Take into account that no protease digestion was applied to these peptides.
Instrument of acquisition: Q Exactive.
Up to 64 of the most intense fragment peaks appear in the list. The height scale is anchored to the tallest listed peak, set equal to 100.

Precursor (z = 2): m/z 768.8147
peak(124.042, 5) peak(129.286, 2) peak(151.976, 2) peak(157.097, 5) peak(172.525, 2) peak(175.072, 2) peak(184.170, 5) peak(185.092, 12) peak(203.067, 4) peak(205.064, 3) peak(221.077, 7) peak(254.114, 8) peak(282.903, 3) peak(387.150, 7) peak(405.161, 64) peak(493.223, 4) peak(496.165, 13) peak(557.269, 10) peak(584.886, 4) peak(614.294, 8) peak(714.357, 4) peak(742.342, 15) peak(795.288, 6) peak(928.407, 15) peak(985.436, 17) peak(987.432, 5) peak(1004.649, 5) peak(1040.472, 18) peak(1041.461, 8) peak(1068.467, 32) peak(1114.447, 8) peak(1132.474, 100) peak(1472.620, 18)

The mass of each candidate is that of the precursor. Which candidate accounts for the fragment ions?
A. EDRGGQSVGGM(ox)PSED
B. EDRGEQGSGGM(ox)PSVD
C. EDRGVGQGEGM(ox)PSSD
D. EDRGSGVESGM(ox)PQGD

Answer: C
Number of matched b and y ions: 0 for A, 0 for B, 10 for C and 0 for D.

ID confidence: fairly high
Peak annotations:
  221.077 y2+
  405.161 y4+
  795.288 y8+
  557.269 b5+
  614.294 b6+
  742.342 b7+
  928.407 b9+
  985.436 b10+
  493.223 b10++
  1132.474 b11+
  203.067 y2-H2O+
  387.150 y4-H2O+
  1068.467 b11-CH4SO+
  1114.447 b11-H2O+
  714.357 a7+
  157.097 int. GV
  175.072 int. SS
  185.092 int. PS
  205.064 int. GM(ox)